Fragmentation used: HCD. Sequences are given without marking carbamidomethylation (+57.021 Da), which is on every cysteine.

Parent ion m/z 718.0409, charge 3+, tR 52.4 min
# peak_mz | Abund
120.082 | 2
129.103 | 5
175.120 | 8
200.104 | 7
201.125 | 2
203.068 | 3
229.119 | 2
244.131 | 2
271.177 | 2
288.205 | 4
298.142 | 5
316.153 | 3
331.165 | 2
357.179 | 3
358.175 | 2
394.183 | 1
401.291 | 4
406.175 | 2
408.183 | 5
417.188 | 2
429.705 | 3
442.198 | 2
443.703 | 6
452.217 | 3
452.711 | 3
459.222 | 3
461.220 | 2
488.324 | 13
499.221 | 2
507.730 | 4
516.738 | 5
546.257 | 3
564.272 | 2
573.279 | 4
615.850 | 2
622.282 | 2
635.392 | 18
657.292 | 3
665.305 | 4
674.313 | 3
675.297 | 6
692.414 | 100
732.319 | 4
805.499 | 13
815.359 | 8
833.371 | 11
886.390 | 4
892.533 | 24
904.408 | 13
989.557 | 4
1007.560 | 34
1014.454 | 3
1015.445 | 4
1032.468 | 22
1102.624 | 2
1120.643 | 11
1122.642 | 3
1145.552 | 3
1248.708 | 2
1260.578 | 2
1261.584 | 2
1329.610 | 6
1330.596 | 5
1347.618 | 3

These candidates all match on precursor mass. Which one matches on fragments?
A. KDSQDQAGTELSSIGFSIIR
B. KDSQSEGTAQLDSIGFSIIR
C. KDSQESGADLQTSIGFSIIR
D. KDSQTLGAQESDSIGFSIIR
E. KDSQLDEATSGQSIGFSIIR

Chosen: B (KDSQSEGTAQLDSIGFSIIR). Matched b and y ions stand at 14 for A, 28 for B, 16 for C, 17 for D and 14 for E.

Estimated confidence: 0.99
Annotation: [(120.082, "immonium F"), (175.120, "y1"), (200.104, "internal-AQ"), (201.125, "internal-SI"), (203.068, "internal-DS"), (229.119, "internal-LD"), (244.131, "b2"), (271.177, "y2-NH3"), (288.205, "y2"), (298.142, "internal-LDS-H2O"), (316.153, "internal-LDS"), (331.165, "b3"), (357.179, "internal-QLD"), (358.175, "internal-GTAQ"), (401.291, "y3"), (408.183, "b8-H2O 2+"), (417.188, "b8 2+"), (442.198, "b4-NH3"), (443.703, "b9-H2O 2+"), (452.711, "b9 2+"), (459.222, "b4"), (488.324, "y4"), (507.730, "b10-H2O 2+"), (516.738, "b10 2+"), (546.257, "b5"), (564.272, "b11-H2O 2+"), (573.279, "b11 2+"), (615.850, "y11-H2O 2+"), (622.282, "b12-NH3 2+"), (635.392, "y5"), (657.292, "b6-H2O"), (665.305, "b13-H2O 2+"), (674.313, "b13 2+"), (675.297, "b6"), (692.414, "y6"), (732.319, "b7"), (805.499, "y7"), (815.359, "b8-H2O"), (833.371, "b8"), (886.390, "b9-H2O"), (892.533, "y8"), (904.408, "b9"), (989.557, "y9-H2O"), (1007.560, "y9"), (1014.454, "b10-H2O"), (1015.445, "b10-NH3"), (1032.468, "b10"), (1120.643, "y10"), (1145.552, "b11"), (1248.708, "y11"), (1260.578, "b12"), (1261.584, "b12 isotope"), (1329.610, "b13-H2O"), (1330.596, "b13-NH3"), (1347.618, "b13")]